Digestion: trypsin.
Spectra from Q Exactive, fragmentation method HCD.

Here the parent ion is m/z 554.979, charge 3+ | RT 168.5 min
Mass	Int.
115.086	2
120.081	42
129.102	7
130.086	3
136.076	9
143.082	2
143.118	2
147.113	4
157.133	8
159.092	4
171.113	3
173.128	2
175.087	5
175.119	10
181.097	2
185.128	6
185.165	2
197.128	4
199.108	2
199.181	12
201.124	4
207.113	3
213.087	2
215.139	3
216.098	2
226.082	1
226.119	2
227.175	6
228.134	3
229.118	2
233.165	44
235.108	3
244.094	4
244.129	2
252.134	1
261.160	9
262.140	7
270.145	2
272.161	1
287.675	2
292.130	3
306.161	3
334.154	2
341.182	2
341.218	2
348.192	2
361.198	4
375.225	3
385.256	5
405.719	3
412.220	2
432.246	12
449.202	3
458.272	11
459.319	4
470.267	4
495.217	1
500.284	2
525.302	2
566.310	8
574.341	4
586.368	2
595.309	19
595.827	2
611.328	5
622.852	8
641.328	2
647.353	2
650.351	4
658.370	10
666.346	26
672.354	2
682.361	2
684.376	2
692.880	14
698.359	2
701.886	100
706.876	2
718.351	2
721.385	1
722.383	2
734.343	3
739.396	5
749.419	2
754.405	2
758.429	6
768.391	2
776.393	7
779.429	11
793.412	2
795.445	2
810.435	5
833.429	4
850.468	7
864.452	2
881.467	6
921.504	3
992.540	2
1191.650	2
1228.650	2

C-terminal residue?
Arginine (R)

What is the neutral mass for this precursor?
Computed: 1661.915 Da. Method: (m/z − 1.00728) × 3.

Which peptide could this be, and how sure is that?
1. FISAITDLLDDKRR (99%)

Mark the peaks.
175.119 (y1), 459.319 (y3), 574.341 (y4), 287.675 (y4^2+), 458.272 (y7^2+), 566.310 (y9^2+), 622.852 (y10^2+), 658.370 (y11^2+), 701.886 (y12^2+), 758.429 (y13^2+), 261.160 (b2), 348.192 (b3), 692.880 (y12-H2O^2+), 749.419 (y13-H2O^2+), 233.165 (a2), 157.133 (internal-AI-CO), 173.128 (internal-IS-CO), 185.128 (internal-AI), 197.128 (internal-IT-H2O), 199.181 (internal-LL-CO), 201.124 (internal-IS), 215.139 (internal-IT), 227.175 (internal-LL), 229.118 (internal-DL), 244.129 (internal-DK), 272.161 (internal-ISA), 120.081 (immonium F)

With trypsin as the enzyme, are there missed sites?
The peptide has 2, after K12 and R13.